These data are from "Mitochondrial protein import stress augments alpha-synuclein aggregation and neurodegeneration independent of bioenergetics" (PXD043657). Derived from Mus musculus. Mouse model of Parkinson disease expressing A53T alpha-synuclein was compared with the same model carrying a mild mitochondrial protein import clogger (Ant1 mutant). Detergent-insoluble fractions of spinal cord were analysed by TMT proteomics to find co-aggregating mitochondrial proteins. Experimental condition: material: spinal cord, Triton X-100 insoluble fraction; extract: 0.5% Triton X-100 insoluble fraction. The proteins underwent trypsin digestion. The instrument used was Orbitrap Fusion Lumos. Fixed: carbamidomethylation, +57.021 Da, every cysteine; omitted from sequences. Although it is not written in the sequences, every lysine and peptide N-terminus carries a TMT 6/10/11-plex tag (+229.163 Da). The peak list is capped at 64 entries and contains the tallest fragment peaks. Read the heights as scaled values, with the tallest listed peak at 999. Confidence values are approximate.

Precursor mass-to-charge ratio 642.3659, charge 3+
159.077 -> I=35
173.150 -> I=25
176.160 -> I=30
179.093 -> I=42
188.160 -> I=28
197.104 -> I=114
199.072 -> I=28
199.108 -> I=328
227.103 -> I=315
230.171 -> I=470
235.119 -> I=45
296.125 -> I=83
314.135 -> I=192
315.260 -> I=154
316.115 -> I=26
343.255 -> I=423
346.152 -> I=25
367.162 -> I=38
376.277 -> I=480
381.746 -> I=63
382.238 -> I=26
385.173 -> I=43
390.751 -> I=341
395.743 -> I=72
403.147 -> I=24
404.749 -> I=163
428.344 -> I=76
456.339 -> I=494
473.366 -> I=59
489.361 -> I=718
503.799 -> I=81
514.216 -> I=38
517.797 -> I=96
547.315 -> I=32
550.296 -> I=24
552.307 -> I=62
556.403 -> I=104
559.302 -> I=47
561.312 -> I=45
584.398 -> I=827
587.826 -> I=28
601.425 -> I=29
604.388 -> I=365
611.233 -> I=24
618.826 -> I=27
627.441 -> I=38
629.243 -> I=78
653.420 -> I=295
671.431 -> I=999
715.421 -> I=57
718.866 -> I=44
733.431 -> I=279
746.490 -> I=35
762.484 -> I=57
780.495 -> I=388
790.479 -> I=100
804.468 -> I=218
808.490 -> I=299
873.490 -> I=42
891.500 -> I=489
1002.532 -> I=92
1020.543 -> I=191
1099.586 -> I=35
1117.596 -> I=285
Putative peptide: LIQSHPESAEDLK
Reliability: 99%
PTMs: only the fixed ones | Share of listed intensity explained: 90% | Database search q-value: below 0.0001 | Protein: Spectrin alpha chain, non-erythrocytic 1 (Sptan1, P16546) | Protein positions: 1299-1311 | Taxon: Mus musculus | Residues the ladder does not order: none
Peak labels:
159.077 -> I=35 (internal SA)
173.150 -> I=25 (?)
176.160 -> I=30 (?)
179.093 -> I=42 (?)
188.160 -> I=28 (?)
197.104 -> I=114 (?)
199.072 -> I=28 (?)
199.108 -> I=328 (internal PE-CO)
227.103 -> I=315 (internal PE)
230.171 -> I=470 (intact tag)
235.119 -> I=45 (internal HP)
296.125 -> I=83 (internal PES-H2O)
314.135 -> I=192 (internal PES)
315.260 -> I=154 (a1)
316.115 -> I=26 (internal AED)
343.255 -> I=423 (b1)
346.152 -> I=25 (?)
367.162 -> I=38 (?)
376.277 -> I=480 (y1)
381.746 -> I=63 (?)
382.238 -> I=26 (?)
385.173 -> I=43 (internal PESA)
390.751 -> I=341 (?)
395.743 -> I=72 (b5-H2O++)
403.147 -> I=24 (internal SAED)
404.749 -> I=163 (b5++)
428.344 -> I=76 (a2)
456.339 -> I=494 (b2)
473.366 -> I=59 (?)
489.361 -> I=718 (y2)
503.799 -> I=81 (?)
514.216 -> I=38 (internal PESAE)
517.797 -> I=96 (b7++)
547.315 -> I=32 (?)
550.296 -> I=24 (y8-H2O++)
552.307 -> I=62 (b8-H2O++)
556.403 -> I=104 (a3)
559.302 -> I=47 (y8++)
561.312 -> I=45 (b8++)
584.398 -> I=827 (b3)
587.826 -> I=28 (b9-H2O++)
601.425 -> I=29 (?)
604.388 -> I=365 (y3)
611.233 -> I=24 (?)
618.826 -> I=27 (y9-H2O++)
627.441 -> I=38 (?)
629.243 -> I=78 (internal PESAED)
653.420 -> I=295 (b4-H2O)
671.431 -> I=999 (b4)
715.421 -> I=57 (y4-H2O)
718.866 -> I=44 (b11++)
733.431 -> I=279 (y4)
746.490 -> I=35 (?)
762.484 -> I=57 (?)
780.495 -> I=388 (a5)
790.479 -> I=100 (b5-H2O)
804.468 -> I=218 (y5)
808.490 -> I=299 (b5)
873.490 -> I=42 (y6-H2O)
891.500 -> I=489 (y6)
1002.532 -> I=92 (y7-H2O)
1020.543 -> I=191 (y7)
1099.586 -> I=35 (y8-H2O)
1117.596 -> I=285 (y8)